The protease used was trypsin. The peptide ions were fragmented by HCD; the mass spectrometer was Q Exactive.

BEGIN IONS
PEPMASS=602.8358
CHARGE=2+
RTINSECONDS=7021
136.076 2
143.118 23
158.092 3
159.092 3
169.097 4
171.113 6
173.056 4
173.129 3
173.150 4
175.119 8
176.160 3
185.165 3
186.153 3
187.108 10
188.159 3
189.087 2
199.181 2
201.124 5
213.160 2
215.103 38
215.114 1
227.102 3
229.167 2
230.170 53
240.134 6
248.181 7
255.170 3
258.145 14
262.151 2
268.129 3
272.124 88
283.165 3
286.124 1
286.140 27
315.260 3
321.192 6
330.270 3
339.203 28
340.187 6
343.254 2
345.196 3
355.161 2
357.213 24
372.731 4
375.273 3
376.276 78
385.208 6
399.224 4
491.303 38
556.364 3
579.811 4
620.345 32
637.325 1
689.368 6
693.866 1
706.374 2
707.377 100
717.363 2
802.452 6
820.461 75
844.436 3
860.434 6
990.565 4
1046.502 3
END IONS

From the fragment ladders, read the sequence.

Precursor m/z = 602.8358, charge = 2+, neutral mass = 1203.657 Da.

Series: y; read from: C-terminus; start: water plus a proton (19.018):
y1 376.276: +357.258 = K(+229.16)
y2 491.303: +115.027 = D
y3 620.345: +129.042 = E
y4 707.377: +87.032 = S
y5 820.461: +113.084 = L/I
y7 990.565: +170.104 = a gap, perhaps A + V, or G + L/I
MH+ minus the last y ion: 214.10 = a gap, perhaps D + V

b series, N-terminal residue first, counted from a proton (1.007):
b2 215.103: +214.096 = a gap, perhaps D + V
b3 272.124: +57.021 = G
b4 385.208: +113.084 = L/I

Together the steps give [gap 214.096]GLLSEDK(+229.16), with each open stretch written as its mass. Leu and Ile weigh the same, so both are written L.

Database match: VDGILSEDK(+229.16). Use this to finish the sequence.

214.096 Da is VD, whose residues add up to 214.095.
Whole peptide: calculated 1203.655 Da, measured 1203.657.

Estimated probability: 99%
Ions assigned:
* 143.118 = internal-GI-CO
* 171.113 = internal-GI
* 173.056 = internal-DG
* 173.129 = internal-LS-CO
* 187.108 = a2
* 201.124 = internal-LS
* 215.103 = b2
* 230.170 = intact tag
* 272.124 = b3
* 286.140 = internal-DGI
* 357.213 = a4
* 376.276 = y1
* 385.208 = b4
* 399.224 = internal-DGIL
* 491.303 = y2
* 620.345 = y3
* 689.368 = y4-H2O
* 707.377 = y4
* 802.452 = y5-H2O
* 820.461 = y5
* 990.565 = y7